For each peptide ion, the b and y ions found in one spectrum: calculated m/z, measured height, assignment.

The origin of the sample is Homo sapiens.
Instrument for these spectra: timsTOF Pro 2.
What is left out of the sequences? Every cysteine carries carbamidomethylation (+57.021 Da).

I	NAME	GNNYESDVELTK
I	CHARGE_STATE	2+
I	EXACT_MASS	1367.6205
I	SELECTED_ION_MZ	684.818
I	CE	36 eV
248.160=53% (y2+)
286.115=66% (b3+)
361.245=45% (y3+)
449.178=44% (b4+)
490.287=80% (y4+)
589.356=100% (y5+)
791.415=43% (y7+)
920.457=41% (y8+)
1083.521=29% (y9+)

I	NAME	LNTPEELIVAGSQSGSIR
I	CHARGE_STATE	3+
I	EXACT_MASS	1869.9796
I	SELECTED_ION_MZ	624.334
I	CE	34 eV
432.257=54% (y4+)
519.289=43% (y5+)
555.277=38% (b5+)
647.347=33% (y6+)
684.320=43% (b6+)
734.379=37% (y7+)
791.401=27% (y8+)
797.404=25% (b7+)
862.438=100% (y9+)
879.455=47% (y17++)
910.488=29% (b8+)
961.506=36% (y10+)

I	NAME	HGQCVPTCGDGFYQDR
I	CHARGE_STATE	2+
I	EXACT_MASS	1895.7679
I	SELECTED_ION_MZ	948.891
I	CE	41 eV
418.204=77% (y3+)
483.177=49% (b4+)
581.268=81% (y4+)
582.245=81% (b5+)
728.336=40% (y5+)
785.358=40% (y6+)
940.376=100% (b8+)
1112.425=60% (b10+)
1315.537=62% (y11+)
1316.515=61% (b12+)

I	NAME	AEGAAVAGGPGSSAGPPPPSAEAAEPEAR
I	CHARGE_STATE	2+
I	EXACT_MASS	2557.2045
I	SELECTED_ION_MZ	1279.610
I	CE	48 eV
472.251=87% (y4+)
499.251=72% (b6+)
570.288=77% (b7+)
672.331=56% (y6+)
743.368=69% (y7+)
872.411=100% (y8+)
1030.480=52% (y10+)
1237.581=60% (b16+)
1321.638=90% (y13+)

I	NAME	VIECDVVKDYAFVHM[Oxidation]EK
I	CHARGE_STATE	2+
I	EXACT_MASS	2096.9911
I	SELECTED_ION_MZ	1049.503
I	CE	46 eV
423.191=69% (y3+)
560.250=65% (y4+)
716.328=86% (b6+)
806.387=100% (y6+)
1040.487=69% (y8+)

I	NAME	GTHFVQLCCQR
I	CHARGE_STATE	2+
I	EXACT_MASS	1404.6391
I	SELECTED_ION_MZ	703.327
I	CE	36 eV
296.135=56% (b3+)
443.204=82% (b4+)
463.208=67% (y3+)
542.272=100% (b5+)
623.239=43% (y4+)
670.331=61% (b6+)
736.323=61% (y5+)
783.415=58% (b7+)
864.381=61% (y6+)
943.445=23% (b8+)
963.450=38% (y7+)
1110.518=28% (y8+)

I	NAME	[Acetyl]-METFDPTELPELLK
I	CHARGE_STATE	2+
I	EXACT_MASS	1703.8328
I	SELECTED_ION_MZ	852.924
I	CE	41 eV
303.101=79% (b2+)
404.149=66% (b3+)
502.324=48% (y4+)
551.217=100% (b4+)
599.376=75% (y5+)
666.244=54% (b5+)
712.460=72% (y6+)
1039.603=62% (y9+)
1154.630=79% (y10+)
1301.699=58% (y11+)
1402.746=85% (y12+)

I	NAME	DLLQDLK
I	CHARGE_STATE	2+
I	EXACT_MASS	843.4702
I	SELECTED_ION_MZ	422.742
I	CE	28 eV
260.197=23% (y2+)
375.224=27% (y3+)
470.261=18% (b4+)
503.282=42% (y4+)
616.366=100% (y5+)
729.451=8% (y6+)

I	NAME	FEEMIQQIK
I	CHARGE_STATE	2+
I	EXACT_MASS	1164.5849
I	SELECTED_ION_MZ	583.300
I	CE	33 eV
260.197=54% (y2+)
277.118=39% (b2+)
388.255=31% (y3+)
406.161=38% (b3+)
516.314=83% (y4+)
537.201=28% (b4+)
629.398=100% (y5+)
650.285=23% (b5+)
760.439=59% (y6+)
889.481=85% (y7+)
1018.524=38% (y8+)
1019.487=24% (b8+)